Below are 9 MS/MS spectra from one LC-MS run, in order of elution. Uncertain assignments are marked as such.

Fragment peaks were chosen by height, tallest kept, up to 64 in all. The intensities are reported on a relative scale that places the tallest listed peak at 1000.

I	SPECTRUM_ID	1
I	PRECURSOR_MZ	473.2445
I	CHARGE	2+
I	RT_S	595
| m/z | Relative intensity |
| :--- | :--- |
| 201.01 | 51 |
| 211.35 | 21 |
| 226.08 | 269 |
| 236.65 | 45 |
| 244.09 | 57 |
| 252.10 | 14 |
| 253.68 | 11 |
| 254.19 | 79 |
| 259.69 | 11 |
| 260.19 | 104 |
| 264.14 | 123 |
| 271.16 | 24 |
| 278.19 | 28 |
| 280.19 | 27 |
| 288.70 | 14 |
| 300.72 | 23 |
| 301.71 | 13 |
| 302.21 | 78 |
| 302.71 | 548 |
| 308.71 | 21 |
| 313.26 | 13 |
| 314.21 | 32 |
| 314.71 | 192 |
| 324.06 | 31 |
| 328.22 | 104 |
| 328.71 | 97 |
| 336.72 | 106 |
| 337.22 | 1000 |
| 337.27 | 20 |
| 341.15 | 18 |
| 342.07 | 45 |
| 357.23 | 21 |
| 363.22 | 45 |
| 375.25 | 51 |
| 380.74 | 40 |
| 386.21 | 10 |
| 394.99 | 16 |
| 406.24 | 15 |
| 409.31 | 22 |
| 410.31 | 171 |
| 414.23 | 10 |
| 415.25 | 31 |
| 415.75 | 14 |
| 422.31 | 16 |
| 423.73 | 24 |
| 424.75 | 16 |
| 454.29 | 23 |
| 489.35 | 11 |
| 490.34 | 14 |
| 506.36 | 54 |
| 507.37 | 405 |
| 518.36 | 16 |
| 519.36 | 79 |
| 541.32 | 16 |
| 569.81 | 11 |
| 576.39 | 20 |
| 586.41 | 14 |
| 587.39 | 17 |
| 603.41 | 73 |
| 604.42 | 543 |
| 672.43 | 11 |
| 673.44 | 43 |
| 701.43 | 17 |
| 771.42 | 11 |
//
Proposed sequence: SSS[+79.9663]PPPR[+6.0201]K[+4.0251] (near certain)
Fragment assignments:
* 244.09 = b3-H3PO4
* 254.19 = y4++
* 302.71 = y5++
* 313.26 = y2
* 324.06 = b3-H2O
* 337.22 = y6-H3PO4++
* 341.15 = b4-H3PO4
* 342.07 = b3
* 357.23 = int. PPR[+6.0201]
* 380.74 = y7-H3PO4++
* 410.31 = y3
* 454.29 = int. PPPR[+6.0201]
* 490.34 = y4-NH3
* 507.37 = y4
* 587.39 = y5-NH3
* 604.42 = y5
* 673.44 = y6-H3PO4
* 771.42 = y6

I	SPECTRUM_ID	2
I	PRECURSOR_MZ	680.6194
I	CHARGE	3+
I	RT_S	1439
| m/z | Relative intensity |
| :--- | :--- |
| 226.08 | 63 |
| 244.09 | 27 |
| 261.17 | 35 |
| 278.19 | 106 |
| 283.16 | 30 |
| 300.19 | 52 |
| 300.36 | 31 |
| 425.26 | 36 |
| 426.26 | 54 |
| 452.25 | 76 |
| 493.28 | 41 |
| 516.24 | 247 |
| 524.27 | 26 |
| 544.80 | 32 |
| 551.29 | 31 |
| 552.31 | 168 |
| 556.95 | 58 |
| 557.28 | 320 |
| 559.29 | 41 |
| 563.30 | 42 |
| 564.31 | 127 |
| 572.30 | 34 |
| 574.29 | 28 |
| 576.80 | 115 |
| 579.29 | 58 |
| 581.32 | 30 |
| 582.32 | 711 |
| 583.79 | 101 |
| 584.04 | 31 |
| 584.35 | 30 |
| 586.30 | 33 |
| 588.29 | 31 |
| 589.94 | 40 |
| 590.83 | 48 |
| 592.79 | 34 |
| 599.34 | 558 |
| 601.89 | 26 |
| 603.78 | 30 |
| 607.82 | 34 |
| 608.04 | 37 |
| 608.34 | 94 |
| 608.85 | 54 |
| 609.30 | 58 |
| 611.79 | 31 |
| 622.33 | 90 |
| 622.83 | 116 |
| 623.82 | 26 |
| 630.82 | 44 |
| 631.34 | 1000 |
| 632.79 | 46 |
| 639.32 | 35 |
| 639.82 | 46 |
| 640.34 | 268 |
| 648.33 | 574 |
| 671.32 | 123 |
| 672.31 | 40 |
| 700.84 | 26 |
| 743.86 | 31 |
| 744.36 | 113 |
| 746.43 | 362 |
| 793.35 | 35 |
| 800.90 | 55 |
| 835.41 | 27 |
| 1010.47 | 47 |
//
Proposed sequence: S[+79.9663]SSISEEK[+4.0251]GDS[+79.9663]DDEK[+4.0251]PR[+6.0201] (long shot); SSS[+79.9663]ISEEK[+4.0251]GDS[+79.9663]DDEK[+4.0251]PR[+6.0201] (long shot); SS[+79.9663]SISEEK[+4.0251]GDS[+79.9663]DDEK[+4.0251]PR[+6.0201] (long shot)
Fragment assignments, taking the likeliest candidate:
* 244.09 = b3-H3PO4
* 261.17 = y2-NH3
* 278.19 = y2
* 611.79 = y10-H2O++
* 700.84 = y12-H3PO4++
* 744.36 = y13-H3PO4++
* 793.35 = y13++
* 800.90 = y14-H3PO4++
* 1010.47 = y9-H3PO4

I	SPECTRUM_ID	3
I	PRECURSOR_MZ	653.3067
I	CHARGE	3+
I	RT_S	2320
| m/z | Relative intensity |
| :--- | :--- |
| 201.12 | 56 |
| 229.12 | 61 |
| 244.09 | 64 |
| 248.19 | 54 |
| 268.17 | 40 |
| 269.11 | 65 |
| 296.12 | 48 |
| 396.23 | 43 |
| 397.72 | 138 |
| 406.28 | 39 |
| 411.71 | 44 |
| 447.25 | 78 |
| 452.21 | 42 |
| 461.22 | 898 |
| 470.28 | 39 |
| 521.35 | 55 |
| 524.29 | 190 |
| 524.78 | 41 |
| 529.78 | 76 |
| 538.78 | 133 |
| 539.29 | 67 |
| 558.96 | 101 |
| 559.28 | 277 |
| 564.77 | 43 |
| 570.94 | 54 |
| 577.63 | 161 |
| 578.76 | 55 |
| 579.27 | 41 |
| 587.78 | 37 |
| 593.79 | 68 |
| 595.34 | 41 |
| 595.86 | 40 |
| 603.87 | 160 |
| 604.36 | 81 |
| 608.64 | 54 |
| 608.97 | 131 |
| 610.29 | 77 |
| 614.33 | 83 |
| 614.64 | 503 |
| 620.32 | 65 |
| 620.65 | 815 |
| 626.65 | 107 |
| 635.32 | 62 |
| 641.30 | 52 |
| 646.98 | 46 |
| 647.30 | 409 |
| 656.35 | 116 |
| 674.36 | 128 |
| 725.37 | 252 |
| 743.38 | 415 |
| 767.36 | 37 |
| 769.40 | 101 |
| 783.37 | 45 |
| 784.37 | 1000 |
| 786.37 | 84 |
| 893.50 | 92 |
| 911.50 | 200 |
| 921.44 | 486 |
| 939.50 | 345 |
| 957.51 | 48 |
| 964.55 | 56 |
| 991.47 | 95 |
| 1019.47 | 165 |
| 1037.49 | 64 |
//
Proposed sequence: EPVR[+6.0201]ADS[+79.9663]PVHMEQQSR[+6.0201] (very likely)
Fragment assignments:
* 268.17 = y2
* 269.11 = int. HM
* 396.23 = y3
* 452.21 = y7-H2O++
* 461.22 = y7++
* 524.29 = y4
* 538.78 = b10-H3PO4++
* 559.28 = y9++
* 593.79 = y10-H3PO4++
* 610.29 = y15+++
* 620.65 = p-H3PO4+++
* 635.32 = y5-H2O
* 647.30 = p-H2O+++
* 656.35 = b6-H2O
* 674.36 = b6
* 743.38 = b7-H3PO4
* 784.37 = y6
* 921.44 = y7
* 939.50 = b9-H3PO4
* 1019.47 = b9-H2O
* 1037.49 = b9

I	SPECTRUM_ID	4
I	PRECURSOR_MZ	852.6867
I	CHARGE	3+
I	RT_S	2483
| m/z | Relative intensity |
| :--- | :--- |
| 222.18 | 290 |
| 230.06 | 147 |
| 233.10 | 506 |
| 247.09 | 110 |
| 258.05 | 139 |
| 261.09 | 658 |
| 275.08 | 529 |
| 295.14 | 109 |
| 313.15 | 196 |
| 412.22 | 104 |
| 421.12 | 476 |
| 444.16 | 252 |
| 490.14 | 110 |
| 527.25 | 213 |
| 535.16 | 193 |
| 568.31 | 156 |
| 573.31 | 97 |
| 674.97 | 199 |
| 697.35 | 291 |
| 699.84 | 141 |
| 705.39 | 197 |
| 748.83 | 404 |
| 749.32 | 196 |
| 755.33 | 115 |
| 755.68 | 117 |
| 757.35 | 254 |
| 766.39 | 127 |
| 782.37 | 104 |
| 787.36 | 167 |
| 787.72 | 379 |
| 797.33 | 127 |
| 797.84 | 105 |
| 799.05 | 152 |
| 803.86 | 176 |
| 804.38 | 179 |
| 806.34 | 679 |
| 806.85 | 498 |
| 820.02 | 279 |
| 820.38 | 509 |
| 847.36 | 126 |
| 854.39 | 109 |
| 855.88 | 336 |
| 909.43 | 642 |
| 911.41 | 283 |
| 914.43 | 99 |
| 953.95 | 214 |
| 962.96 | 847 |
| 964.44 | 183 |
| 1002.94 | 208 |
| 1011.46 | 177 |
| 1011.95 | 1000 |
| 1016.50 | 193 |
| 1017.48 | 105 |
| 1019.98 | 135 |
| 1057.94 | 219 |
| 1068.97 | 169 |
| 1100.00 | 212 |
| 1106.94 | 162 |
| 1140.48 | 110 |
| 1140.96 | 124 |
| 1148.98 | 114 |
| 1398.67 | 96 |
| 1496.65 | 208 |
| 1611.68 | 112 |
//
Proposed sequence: MEC[+57.0215]NPSQVNGSR[+6.0201]NS[+79.9663]PDEC[+57.0215]SVAK[+4.0251] (likely); MEC[+57.0215]NPSQVNGS[+79.9663]R[+6.0201]NSPDEC[+57.0215]SVAK[+4.0251] (long shot)
Fragment assignments, taking the likeliest candidate:
* 222.18 = y2
* 233.10 = a2
* 261.09 = b2
* 295.14 = int. PSQ-H2O
* 313.15 = int. PSQ
* 412.22 = int. PSQV
* 421.12 = b3
* 535.16 = b4
* 568.31 = y5
* 697.35 = y6
* 699.84 = y13-H3PO4++
* 748.83 = y13++
* 909.43 = y8
* 1002.94 = y18-NH3++
* 1011.46 = y18++
* 1398.67 = y13-H3PO4
* 1496.65 = y13

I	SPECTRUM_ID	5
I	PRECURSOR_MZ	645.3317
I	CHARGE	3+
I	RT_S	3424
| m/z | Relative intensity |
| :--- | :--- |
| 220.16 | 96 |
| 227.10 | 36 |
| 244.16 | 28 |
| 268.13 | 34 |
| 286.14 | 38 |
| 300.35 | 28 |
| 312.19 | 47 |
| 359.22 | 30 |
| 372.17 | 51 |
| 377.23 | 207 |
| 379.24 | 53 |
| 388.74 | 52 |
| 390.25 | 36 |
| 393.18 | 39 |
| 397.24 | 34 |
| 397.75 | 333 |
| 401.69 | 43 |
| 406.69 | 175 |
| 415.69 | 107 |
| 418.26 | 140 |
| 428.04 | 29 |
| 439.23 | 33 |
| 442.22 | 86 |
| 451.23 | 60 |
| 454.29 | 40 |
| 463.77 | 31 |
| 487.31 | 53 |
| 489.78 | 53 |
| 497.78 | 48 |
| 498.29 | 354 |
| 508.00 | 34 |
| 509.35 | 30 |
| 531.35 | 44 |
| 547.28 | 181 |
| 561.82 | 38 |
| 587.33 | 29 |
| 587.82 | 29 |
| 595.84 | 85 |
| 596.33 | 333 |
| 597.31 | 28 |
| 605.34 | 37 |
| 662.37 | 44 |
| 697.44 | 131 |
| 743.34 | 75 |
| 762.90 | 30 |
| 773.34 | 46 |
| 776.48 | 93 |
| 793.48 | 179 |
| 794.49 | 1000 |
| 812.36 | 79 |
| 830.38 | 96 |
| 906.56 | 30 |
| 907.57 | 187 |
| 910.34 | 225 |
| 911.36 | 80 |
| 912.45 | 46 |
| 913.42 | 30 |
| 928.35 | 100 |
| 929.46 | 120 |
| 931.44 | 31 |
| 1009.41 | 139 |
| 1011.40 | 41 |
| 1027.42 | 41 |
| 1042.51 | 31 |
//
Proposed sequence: TPLSQS[+79.9663]M[+15.9949]SVLPTSK[+4.0251]PEK[+4.0251] (toss-up); TPLS[+79.9663]QSM[+15.9949]SVLPTSK[+4.0251]PEK[+4.0251] (long shot); T[+79.9663]PLSQSM[+15.9949]SVLPTSK[+4.0251]PEK[+4.0251] (long shot)
Fragment assignments, taking the likeliest candidate:
* 220.16 = int. SK[+4.0251]
* 227.10 = int. PE
* 268.13 = int. PTS-H2O
* 286.14 = int. PTS
* 312.19 = b3
* 359.22 = y3-H2O
* 377.23 = y3
* 388.74 = y7-H2O++
* 397.24 = int. SVLP
* 397.75 = y7++
* 418.26 = int. PTSK[+4.0251]
* 454.29 = y8++
* 509.35 = y4
* 697.44 = y6
* 743.34 = b7-H3PO4
* 776.48 = y7-H2O
* 794.49 = y7
* 830.38 = b8-H3PO4
* 907.57 = y8
* 910.34 = b8-H2O
* 928.35 = b8
* 1009.41 = b9-H2O
* 1027.42 = b9

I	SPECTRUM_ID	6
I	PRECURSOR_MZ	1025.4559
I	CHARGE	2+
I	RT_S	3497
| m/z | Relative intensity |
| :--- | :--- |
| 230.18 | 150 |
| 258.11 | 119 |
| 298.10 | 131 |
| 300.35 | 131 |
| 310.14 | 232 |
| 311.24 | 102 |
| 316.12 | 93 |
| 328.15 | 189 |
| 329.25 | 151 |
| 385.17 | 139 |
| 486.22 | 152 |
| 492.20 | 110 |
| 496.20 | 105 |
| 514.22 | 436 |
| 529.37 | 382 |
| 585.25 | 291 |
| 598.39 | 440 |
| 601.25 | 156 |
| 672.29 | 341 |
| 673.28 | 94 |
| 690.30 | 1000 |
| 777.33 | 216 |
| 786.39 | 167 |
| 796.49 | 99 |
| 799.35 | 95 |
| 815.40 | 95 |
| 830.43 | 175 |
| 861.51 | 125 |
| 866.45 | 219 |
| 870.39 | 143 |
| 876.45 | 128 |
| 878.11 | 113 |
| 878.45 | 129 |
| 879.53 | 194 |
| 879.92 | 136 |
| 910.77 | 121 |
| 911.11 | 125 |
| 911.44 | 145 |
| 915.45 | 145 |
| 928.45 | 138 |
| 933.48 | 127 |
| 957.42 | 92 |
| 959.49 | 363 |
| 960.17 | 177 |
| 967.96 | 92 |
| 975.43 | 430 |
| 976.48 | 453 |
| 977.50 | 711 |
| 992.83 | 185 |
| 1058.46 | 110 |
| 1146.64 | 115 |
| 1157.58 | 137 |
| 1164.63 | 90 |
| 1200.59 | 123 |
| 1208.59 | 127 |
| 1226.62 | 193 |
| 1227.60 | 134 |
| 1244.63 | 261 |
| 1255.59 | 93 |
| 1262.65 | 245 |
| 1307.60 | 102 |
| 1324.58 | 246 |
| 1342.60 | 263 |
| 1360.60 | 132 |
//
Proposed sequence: K[+4.0251]PVTVS[+79.9663]PTT[+79.9663]PTSPTEGEAS (very likely); K[+4.0251]PVTVS[+79.9663]PT[+79.9663]TPTSPTEGEAS (long shot)
Fragment assignments, taking the likeliest candidate:
* 230.18 = b2
* 258.11 = int. GEA
* 298.10 = int. EGE-H2O
* 310.14 = int. PTE-H2O
* 311.24 = b3-H2O
* 316.12 = int. EGE
* 328.15 = int. PTE
* 329.25 = b3
* 385.17 = int. PTEG
* 492.20 = y5
* 514.22 = int. PTEGE
* 529.37 = b5
* 585.25 = int. PTEGEA
* 598.39 = b6-H3PO4
* 672.29 = y7-H2O
* 690.30 = y7
* 777.33 = y8
* 796.49 = b8-H3PO4
* 876.45 = b8-H2O
* 957.42 = y10-H2O
* 975.43 = y10
* 976.48 = p-H3PO4++
* 977.50 = b9-H3PO4
* 1058.46 = b9-NH3
* 1255.59 = b11-H2O
* 1262.65 = b12-H3PO4
* 1342.60 = b12-H2O
* 1360.60 = b12

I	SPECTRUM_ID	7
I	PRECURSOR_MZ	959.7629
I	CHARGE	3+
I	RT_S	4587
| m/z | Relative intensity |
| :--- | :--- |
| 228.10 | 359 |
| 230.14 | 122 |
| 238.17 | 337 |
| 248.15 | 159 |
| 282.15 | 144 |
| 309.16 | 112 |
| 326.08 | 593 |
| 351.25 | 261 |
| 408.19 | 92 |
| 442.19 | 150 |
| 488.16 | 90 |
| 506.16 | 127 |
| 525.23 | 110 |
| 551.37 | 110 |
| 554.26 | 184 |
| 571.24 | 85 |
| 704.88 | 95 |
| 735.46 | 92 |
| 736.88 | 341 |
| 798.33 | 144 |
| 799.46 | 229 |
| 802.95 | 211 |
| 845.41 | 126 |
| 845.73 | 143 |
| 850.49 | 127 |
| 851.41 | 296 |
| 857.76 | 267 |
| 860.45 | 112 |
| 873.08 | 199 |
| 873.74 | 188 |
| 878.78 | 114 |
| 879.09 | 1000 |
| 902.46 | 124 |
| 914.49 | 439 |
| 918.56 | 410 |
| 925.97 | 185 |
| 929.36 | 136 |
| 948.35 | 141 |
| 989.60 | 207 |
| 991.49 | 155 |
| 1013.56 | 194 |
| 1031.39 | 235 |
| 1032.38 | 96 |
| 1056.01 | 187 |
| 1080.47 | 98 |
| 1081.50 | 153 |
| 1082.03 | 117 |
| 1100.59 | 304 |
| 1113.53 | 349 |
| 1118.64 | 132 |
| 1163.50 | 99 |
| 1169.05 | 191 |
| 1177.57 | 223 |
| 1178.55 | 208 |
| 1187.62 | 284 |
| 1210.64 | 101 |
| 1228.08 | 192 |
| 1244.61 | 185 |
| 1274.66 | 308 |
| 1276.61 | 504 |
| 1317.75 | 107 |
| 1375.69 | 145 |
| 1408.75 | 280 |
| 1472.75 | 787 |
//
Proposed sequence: S[+79.9663]GTPTQDEMMDK[+4.0251]PTSSSVDTM[+15.9949]SLLSK[+4.0251] (toss-up); SGT[+79.9663]PTQDEMMDK[+4.0251]PTSSSVDTM[+15.9949]SLLSK[+4.0251] (toss-up)
Fragment assignments, taking the likeliest candidate:
* 228.10 = b3-H3PO4
* 238.17 = y2
* 248.15 = int. DK[+4.0251]
* 326.08 = b3
* 351.25 = y3
* 442.19 = int. PTQD
* 506.16 = b5-H2O
* 551.37 = y5
* 554.26 = b6-H3PO4
* 571.24 = int. PTQDE
* 704.88 = y14-CH4SO++
* 735.46 = y7-CH4SO
* 736.88 = y14++
* 798.33 = b8-H3PO4
* 799.46 = y7
* 802.95 = y15++
* 850.49 = y8-CH4SO
* 851.41 = y23+++
* 860.45 = y16++
* 914.49 = y8
* 925.97 = y17++
* 929.36 = b9-H3PO4
* 991.49 = y18++
* 1013.56 = y9
* 1031.39 = b19-NH3++
* 1056.01 = y19++
* 1100.59 = y10
* 1113.53 = y20++
* 1169.05 = y21-NH3++
* 1177.57 = y21++
* 1187.62 = y11
* 1210.64 = y12-CH4SO
* 1228.08 = y22++
* 1244.61 = y23-CH4SO++
* 1274.66 = y12
* 1276.61 = y23++
* 1375.69 = y13
* 1408.75 = y14-CH4SO
* 1472.75 = y14

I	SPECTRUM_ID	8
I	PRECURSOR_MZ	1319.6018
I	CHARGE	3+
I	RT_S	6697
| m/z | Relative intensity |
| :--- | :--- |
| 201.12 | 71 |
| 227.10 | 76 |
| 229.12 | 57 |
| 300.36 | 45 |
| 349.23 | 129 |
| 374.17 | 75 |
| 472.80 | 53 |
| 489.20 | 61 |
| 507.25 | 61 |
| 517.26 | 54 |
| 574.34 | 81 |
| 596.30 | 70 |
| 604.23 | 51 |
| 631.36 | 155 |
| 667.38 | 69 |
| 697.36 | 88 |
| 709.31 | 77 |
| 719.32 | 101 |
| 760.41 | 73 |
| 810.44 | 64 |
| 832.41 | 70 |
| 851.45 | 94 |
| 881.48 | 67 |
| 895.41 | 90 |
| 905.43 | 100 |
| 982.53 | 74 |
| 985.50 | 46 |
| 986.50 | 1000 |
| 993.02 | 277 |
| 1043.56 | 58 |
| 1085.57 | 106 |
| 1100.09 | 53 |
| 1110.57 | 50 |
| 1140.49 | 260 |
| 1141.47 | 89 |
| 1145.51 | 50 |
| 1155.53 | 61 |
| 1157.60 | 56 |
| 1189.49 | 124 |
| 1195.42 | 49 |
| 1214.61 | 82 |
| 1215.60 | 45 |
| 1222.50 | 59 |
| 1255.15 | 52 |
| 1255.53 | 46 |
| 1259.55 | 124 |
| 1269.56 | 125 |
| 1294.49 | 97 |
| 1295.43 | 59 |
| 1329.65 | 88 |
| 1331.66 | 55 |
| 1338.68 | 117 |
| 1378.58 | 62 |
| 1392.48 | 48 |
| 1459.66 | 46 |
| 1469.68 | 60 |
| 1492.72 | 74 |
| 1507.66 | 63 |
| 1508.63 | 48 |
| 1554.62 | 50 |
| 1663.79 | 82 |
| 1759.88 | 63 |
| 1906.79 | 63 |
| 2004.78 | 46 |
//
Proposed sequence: DLLS[+79.9663]GDDEETQSSADDLTPSVTSHETSDFFPR[+6.0201]PLR[+6.0201] (long shot); DLLSGDDEETQS[+79.9663]SADDLTPSVTSHETSDFFPR[+6.0201]PLR[+6.0201] (long shot); DLLSGDDEETQSS[+79.9663]ADDLTPSVTSHETSDFFPR[+6.0201]PLR[+6.0201] (long shot); DLLSGDDEET[+79.9663]QSSADDLTPSVTSHETSDFFPR[+6.0201]PLR[+6.0201] (long shot)
Fragment assignments, taking the likeliest candidate:
* 201.12 = a2
* 229.12 = b2
* 472.80 = y7++
* 851.45 = y14++
* 993.02 = y17++
* 1100.09 = y19++
* 1157.60 = y20++

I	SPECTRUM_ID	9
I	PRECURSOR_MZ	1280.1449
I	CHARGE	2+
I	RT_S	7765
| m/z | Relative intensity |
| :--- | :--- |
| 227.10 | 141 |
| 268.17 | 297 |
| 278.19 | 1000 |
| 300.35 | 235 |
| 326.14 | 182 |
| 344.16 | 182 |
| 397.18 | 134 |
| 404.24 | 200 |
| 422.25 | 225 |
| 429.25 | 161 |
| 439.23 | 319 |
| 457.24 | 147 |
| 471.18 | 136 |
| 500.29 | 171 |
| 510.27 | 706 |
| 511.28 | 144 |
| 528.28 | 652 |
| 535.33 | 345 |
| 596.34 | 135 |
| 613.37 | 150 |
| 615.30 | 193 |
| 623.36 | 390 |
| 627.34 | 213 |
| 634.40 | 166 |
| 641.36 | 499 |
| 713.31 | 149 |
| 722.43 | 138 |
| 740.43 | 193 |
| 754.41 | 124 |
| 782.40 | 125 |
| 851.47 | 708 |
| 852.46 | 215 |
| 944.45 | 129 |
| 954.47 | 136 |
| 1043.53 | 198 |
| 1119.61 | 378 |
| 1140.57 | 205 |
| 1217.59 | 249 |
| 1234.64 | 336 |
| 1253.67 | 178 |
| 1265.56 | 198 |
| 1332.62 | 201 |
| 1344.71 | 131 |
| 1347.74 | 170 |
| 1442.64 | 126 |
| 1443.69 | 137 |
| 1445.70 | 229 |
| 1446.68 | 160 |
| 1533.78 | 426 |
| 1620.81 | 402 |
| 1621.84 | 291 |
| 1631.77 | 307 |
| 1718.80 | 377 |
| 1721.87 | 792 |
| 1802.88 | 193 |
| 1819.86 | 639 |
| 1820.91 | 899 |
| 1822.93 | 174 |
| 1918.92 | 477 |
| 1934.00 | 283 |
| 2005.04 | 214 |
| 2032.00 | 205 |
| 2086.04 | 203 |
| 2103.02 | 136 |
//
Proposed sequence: GGGTALAIVTSGELDSSVT[+79.9663]EVLGSPR[+6.0201] (very likely); GGGTALAIVTSGELDSSVTEVLGS[+79.9663]PR[+6.0201] (long shot)
Fragment assignments, taking the likeliest candidate:
* 278.19 = y2
* 326.14 = b5-H2O
* 344.16 = b5
* 404.24 = y4-H2O
* 422.25 = y4
* 429.25 = a6
* 439.23 = b6-H2O
* 457.24 = b6
* 500.29 = a7
* 510.27 = b7-H2O
* 528.28 = b7
* 535.33 = y5
* 613.37 = a8
* 623.36 = b8-H2O
* 634.40 = y6
* 641.36 = b8
* 722.43 = b9-H2O
* 740.43 = b9
* 944.45 = y8
* 1043.53 = y9
* 1119.61 = y11-H3PO4
* 1217.59 = y11
* 1234.64 = y12-H3PO4
* 1332.62 = y12
* 1347.74 = y13-H3PO4
* 1445.70 = y13
* 1533.78 = y15-H3PO4
* 1620.81 = y16-H3PO4
* 1631.77 = y15
* 1718.80 = y16
* 1721.87 = y17-H3PO4
* 1819.86 = y17
* 1918.92 = y18
* 1934.00 = y19-H3PO4
* 2005.04 = y20-H3PO4
* 2032.00 = y19
* 2103.02 = y20

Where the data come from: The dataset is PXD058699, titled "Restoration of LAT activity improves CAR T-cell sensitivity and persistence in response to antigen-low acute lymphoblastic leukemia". Sample from Homo sapiens. The digesting enzyme was trypsin. Run on Q Exactive HF-X, fragmented with HCD.